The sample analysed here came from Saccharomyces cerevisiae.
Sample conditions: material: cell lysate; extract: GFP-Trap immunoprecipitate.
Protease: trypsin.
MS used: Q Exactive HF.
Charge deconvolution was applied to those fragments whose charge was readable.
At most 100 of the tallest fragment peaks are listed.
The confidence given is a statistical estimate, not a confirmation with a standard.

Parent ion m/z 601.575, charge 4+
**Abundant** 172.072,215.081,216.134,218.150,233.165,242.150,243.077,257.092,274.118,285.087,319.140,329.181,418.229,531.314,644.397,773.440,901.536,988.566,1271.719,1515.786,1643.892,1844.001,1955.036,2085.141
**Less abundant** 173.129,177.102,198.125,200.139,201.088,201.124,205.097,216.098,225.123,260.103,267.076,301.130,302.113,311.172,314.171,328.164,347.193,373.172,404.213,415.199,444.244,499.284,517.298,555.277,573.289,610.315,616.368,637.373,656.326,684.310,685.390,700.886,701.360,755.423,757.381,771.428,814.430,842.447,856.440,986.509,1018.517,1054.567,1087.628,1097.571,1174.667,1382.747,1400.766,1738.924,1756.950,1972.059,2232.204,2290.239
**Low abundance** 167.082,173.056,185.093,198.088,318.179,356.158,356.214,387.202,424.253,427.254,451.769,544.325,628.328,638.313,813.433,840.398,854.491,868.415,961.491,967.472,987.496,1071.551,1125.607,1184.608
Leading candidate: unknown
Neutral mass: 2402.271 Da